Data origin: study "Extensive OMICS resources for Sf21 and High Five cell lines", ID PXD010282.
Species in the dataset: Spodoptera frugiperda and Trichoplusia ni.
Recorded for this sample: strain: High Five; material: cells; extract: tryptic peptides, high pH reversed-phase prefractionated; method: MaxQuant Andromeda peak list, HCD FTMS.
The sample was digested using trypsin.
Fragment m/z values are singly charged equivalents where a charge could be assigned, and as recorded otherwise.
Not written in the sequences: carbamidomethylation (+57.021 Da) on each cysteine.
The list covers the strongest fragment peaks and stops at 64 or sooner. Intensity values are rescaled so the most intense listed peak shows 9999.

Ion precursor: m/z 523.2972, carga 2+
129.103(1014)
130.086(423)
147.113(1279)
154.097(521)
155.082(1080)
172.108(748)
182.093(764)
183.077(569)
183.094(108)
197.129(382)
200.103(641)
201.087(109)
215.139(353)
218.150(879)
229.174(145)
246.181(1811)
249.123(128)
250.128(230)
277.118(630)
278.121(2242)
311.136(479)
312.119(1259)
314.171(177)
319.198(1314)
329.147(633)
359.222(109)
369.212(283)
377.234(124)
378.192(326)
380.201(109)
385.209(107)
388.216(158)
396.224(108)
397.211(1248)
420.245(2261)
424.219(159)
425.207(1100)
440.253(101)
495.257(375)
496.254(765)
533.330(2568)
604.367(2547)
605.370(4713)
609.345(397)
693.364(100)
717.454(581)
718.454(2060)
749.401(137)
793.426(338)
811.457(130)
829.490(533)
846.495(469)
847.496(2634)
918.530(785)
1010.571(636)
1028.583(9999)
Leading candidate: QAEIALTTAK (prob. 99%)
Precursor mass error: -1.6 ppm | Bond coverage: 8 of 9 | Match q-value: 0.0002 | Source protein: Enoyl-CoA delta isomerase 1, mitochondrial (LOC113501328, A0A7E5WCV4) | Position in protein: 179-188 | Taxon: Trichoplusia ni | Neutral mass: 1044.580 Da | Order taken from the database: Q1-A2
Explained peaks:
- y5, 533.330
- y6, 604.367
- y4, 420.245
- y3, 319.198
- y1, 147.113
- b3-17, 312.119
- b4-17, 425.207
- y1-18, 129.103
- y2, 218.150
- b2-18, 182.093
- a2, 172.108
- b2, 200.103
- b3, 329.147
- y7, 717.454
- b2-17, 183.077
- b3-18, 311.136
- y8, 846.495
- y1-17, 130.086
- b5-18, 495.257
- internal AEI, 314.171
- b4-18, 424.219
- b2-18 M+1, 183.094
- internal AEIA, 385.209